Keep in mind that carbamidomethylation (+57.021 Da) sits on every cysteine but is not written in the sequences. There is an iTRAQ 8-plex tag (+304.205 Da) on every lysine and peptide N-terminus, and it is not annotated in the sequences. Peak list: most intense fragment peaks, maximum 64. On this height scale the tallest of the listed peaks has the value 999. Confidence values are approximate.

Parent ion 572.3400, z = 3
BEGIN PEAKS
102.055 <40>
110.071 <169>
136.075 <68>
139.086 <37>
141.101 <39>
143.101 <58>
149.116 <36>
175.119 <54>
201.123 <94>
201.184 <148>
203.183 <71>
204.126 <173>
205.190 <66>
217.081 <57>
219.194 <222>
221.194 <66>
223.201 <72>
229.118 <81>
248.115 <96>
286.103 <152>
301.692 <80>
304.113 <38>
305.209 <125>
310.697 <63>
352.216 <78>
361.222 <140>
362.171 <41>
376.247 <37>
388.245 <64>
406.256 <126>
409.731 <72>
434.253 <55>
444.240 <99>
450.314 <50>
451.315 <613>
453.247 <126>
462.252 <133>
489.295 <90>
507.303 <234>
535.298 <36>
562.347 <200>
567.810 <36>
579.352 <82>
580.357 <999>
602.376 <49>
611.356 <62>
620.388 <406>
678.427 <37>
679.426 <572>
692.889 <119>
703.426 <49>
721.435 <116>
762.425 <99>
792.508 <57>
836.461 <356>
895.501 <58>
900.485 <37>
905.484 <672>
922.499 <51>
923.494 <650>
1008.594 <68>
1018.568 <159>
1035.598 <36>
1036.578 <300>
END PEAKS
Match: TTLTDSLVQ[Deamidated]K - 99%
Precursor mass error: +0.5 ppm | Bond coverage: 9 of 9 | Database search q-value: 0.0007 | Protein match: Tr-type G domain-containing protein (PTTT1_LOCUS10887, A0A8J9X4D6) | Protein positions: 25-34 | Neutral mass: 1713.998 Da | Order not shown by the fragments: none
Peak annotations: 201.12 internal SL, 217.08 internal TD, 229.12 internal VQ[Deamidated], 286.10 internal TDS-H2O, 304.11 internal TDS, 305.21 whole tag, 388.25 y(4)-NH3++, 406.26 b(1), 451.32 y(1), 489.30 b(2)-H2O, 507.30 b(2), 562.35 y(2)-H2O, 580.36 y(2), 602.38 b(3)-H2O, 620.39 b(3), 679.43 y(3), 703.43 b(4)-H2O, 721.44 b(4), 792.51 y(4), 836.46 b(5), 895.50 a(6), 905.48 b(6)-H2O, 923.49 b(6), 1018.57 b(7)-H2O, 1036.58 b(7)

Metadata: The sample analysed here came from Phaeodactylum tricornutum. Sample details: material: cells. Proteins were digested with trypsin. Spectra were acquired on LTQ Orbitrap Velos.